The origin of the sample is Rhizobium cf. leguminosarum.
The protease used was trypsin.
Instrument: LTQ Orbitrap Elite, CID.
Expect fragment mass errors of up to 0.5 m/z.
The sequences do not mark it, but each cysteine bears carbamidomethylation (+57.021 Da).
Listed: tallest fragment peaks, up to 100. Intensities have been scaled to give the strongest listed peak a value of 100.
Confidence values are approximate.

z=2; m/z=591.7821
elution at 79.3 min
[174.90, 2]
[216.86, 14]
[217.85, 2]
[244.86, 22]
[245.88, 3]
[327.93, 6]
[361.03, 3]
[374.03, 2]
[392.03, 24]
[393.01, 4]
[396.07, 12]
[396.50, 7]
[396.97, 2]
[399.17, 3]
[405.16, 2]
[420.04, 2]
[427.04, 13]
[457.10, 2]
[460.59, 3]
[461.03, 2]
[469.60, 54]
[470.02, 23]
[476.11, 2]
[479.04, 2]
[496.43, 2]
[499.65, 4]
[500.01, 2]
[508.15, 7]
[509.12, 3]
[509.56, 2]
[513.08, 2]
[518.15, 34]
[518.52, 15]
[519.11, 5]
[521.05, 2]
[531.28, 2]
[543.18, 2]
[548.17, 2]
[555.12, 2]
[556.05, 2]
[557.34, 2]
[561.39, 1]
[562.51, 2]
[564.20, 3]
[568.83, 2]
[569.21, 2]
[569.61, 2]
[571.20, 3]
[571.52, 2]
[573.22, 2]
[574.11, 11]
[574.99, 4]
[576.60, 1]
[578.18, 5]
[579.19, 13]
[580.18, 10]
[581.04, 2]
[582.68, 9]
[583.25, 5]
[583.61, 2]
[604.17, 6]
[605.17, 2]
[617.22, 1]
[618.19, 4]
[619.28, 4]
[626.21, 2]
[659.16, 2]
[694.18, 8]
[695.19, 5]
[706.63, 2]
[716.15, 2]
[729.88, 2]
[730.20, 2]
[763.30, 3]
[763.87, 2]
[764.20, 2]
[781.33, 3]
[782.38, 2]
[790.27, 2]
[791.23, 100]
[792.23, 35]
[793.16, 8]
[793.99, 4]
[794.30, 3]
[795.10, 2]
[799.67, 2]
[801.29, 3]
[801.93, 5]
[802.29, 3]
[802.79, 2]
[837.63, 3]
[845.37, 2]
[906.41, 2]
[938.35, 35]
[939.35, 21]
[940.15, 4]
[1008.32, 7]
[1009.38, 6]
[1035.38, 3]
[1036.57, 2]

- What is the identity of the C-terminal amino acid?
  R (arginine).

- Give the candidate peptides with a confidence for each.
  1) FPFPDAFADR [0.99]

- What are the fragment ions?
  174.90 (y1), 244.86 (b2), 361.03 (y3), 392.03 (b3), 393.01 (b3 M+1), 396.07 (y7^2+), 469.60 (y8^2+), 508.15 (y4), 509.12 (y4 M+1), 518.15 (y9^2+), 579.19 (y5), 582.68 (prec-H2O^2+), 604.17 (b5), 605.17 (b5 M+1), 694.18 (y6), 791.23 (y7), 792.23 (y7 M+1), 938.35 (y8), 939.35 (y8 M+1), 1008.32 (b9), 1035.38 (y9), 1036.57 (y9 M+1)

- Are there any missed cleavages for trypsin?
  There are none.

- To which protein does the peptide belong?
  Formamidopyrimidine-DNA glycosylase (mutM, B5ZYK9, Rhizobium leguminosarum), residues 35 to 44; it is shared, with other genes numbering 1.